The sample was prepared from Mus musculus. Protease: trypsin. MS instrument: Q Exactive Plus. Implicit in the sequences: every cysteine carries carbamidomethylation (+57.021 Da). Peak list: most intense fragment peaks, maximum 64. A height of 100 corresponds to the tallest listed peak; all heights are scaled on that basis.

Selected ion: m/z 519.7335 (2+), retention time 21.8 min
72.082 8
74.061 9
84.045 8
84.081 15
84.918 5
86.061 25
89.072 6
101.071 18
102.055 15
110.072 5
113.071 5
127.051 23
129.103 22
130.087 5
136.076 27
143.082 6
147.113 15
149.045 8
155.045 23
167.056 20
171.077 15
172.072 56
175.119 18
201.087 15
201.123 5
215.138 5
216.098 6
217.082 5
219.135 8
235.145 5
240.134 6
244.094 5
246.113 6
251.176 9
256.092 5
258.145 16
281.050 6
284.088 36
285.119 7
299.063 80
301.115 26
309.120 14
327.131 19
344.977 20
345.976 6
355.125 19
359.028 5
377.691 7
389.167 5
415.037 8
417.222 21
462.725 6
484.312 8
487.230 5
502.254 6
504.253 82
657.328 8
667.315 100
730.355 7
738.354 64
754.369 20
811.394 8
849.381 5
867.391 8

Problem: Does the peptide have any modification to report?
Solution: Nope.

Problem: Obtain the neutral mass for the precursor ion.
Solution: The expression (m/z − 1.00728) × 2 evaluates to 1037.452 Da.

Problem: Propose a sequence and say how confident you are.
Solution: GNEAYSGNAR (prob. 99%)

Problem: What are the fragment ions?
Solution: 175.12 [y1+] | 417.22 [y4+] | 504.25 [y5+] | 667.32 [y6+] | 738.35 [y7+] | 867.39 [y8+] | 172.07 [b2+] | 301.12 [b3+] | 487.23 [y5-NH3+] | 849.38 [y8-H2O+] | 155.05 [b2-NH3+] | 284.09 [b3-NH3+] | 355.13 [b4-NH3+] | 201.09 [internal EA] | 216.10 [internal NE-CO] | 244.09 [internal NE] | 84.05 [imm. E-H2O] | 102.06 [imm. E] | 136.08 [imm. Y]

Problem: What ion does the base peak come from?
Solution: The peak at m/z 667.315 is assigned to y6+, which represents the last 6 residues (YSGNAR), charge 1+.